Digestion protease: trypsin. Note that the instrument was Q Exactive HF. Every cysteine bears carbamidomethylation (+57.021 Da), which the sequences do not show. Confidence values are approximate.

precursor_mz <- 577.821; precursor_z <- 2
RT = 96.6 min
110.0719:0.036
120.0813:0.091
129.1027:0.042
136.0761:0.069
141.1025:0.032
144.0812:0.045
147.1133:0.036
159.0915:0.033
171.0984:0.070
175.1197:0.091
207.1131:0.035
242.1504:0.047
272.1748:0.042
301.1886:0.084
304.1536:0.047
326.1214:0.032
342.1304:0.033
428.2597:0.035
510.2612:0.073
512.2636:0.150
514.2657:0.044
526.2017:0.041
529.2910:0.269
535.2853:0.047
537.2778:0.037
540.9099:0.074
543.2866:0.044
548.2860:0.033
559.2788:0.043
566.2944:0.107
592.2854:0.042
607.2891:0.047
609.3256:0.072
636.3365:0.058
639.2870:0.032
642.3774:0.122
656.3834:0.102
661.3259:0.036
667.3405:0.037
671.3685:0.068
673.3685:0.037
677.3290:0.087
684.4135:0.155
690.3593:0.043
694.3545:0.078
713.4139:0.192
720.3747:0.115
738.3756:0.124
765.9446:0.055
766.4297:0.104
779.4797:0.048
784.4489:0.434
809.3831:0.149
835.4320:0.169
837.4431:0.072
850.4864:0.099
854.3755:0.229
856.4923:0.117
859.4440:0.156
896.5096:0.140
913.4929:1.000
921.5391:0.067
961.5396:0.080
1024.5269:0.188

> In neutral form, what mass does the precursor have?
By the relation M = (m/z − 1.00728) × 2, M is 1153.627 Da.

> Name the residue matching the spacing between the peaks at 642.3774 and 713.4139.
The residue matching the gap of 71.0365 is alanine (A), residue mass 71.0371.

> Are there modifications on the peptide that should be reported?
No, nothing to report.

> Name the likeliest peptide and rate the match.
LQEAALPAWR
P(correct): 0.99

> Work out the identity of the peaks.
Imm-W (159.0915), y1 (175.1197), b2 (242.1504), y4-NH3 (512.2636), y4 (529.2910), b6-NH3 (609.3256), y5 (642.3774), y6 (713.4139), y7 (784.4489), y8 (913.4929), y9-NH3 (1024.5269)

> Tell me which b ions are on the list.
b2.

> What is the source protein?
Cleavage and polyadenylation specificity factor subunit 2 (BN1205_070500, V4Z8X8, Toxoplasma gondii), residues 1167 to 1176.

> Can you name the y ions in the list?
y1, y4, y5, y6, y7 and y8.